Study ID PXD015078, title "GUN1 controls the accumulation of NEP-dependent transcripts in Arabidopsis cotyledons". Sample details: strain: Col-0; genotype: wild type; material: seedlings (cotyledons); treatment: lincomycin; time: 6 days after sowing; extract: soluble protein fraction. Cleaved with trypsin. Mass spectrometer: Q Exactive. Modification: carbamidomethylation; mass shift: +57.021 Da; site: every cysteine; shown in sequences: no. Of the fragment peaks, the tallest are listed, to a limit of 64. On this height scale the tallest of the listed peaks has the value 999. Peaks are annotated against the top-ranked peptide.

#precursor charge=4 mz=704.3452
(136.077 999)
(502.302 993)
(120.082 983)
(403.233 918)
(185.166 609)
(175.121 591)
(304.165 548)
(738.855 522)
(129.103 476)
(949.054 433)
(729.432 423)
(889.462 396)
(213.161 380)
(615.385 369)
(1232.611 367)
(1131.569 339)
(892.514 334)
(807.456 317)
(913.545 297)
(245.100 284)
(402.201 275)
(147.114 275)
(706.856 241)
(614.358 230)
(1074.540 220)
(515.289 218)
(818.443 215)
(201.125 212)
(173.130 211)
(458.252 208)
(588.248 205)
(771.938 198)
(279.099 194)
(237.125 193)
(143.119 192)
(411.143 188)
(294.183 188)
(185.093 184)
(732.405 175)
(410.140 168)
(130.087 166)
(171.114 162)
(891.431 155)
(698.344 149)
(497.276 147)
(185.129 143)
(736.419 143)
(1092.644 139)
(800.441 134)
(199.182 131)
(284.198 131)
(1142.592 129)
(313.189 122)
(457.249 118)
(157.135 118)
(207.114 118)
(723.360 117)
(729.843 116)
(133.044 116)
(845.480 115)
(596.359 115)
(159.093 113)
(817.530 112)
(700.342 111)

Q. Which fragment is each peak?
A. y1 = 175.121; y2 = 304.165; y3 = 403.233; y4 = 502.302; y5 = 615.385; y6 = 729.432; y7 = 889.462; y9 = 1074.540; y10 = 1131.569; y11 = 1232.611; y13++ = 738.855; b4 = 402.201; b5 = 515.289; b6 = 614.358; b8 = 818.443; y13-CH4SO++ = 706.856; y13-H2O++ = 729.843; b2-H2O = 185.093; b5-H2O = 497.276; b8-H2O = 800.441; int GI-CO = 143.119; int AL-CO = 157.135; int GI = 171.114; int AL = 185.129; int LV-CO = 185.166; int LV = 213.161; int YD = 279.099; int ALV = 284.198; int QAL = 313.189; int PM[+15.9949]TGGQ = 588.248; F immonium = 120.082; C(cam) immonium = 133.044; Y immonium = 136.077

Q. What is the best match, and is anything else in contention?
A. {"TTQALVFGIYDEPM[+15.9949]TGGQCNLVVER": "very strong"}

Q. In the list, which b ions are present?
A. b4, b5, b6 and b8.

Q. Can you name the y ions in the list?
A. y1, y2, y3, y4, y5, y6, y7, y9, y10, y11 and y13.